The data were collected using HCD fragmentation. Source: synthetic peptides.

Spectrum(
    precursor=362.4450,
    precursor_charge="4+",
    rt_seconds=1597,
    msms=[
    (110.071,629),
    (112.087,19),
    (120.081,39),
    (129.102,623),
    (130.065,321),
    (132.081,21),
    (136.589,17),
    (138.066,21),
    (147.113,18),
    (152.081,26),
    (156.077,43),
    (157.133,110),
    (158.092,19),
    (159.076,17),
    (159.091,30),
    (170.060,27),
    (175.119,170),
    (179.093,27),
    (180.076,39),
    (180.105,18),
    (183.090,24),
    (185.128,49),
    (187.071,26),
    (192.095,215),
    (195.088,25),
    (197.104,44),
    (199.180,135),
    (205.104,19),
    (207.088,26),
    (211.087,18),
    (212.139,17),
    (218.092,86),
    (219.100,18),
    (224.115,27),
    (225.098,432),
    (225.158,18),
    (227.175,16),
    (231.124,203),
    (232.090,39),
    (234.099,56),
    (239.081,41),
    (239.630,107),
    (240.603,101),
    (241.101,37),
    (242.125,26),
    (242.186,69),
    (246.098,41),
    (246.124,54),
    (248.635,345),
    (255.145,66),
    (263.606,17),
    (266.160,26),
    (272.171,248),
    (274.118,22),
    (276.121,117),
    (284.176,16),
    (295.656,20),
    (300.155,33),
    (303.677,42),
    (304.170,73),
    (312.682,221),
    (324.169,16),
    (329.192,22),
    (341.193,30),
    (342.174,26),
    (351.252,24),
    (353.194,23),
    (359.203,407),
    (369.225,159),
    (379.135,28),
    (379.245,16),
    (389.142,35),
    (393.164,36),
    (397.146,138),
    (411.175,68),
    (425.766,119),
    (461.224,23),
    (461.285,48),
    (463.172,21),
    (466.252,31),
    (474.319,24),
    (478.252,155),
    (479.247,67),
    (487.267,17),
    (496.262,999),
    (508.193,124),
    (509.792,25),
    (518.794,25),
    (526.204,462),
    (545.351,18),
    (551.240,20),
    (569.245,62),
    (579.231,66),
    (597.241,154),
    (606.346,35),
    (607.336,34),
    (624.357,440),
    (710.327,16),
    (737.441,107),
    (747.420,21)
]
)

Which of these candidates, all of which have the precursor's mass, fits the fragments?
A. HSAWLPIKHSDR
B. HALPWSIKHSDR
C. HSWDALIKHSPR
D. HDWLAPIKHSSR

C, namely HSWDALIKHSPR. Matched b and y ions per candidate: 2 for A, 1 for B, 21 for C and 1 for D.

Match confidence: confident
Fragment annotation:
110.071  imm. H
112.087  imm. R-NH3
136.589  y2++
157.133  int AL-CO
158.092  y1-NH3
159.076  int DA-CO
159.091  imm. W
175.119  y1
180.105  y3++
185.128  int AL
187.071  int DA
197.104  a2
199.180  int LI-CO
207.088  b2-H2O
225.098  b2
227.175  int LI
239.630  y4-H2O++
242.186  int IK
246.124  int SW-CO
248.635  y4++
255.145  y2-NH3
263.606  b4++
266.160  int KH
272.171  y2
274.118  int SW
284.176  y7+++
300.155  int DAL
303.677  y5-H2O++
304.170  y5-NH3++
312.682  y5++
341.193  y3-H2O
342.174  y3-NH3
353.194  int KHS
359.203  y3
369.225  y6++
379.245  int IKH
389.142  int SWD
393.164  b3-H2O
411.175  b3
425.766  y7++
461.285  y8++
478.252  y4-H2O
496.262  y4
508.193  b4-H2O
509.792  y9-H2O++
518.794  y9++
526.204  b4
569.245  a5
579.231  b5-H2O
597.241  b5
606.346  y5-H2O
607.336  y5-NH3
624.357  y5
710.327  b6
737.441  y6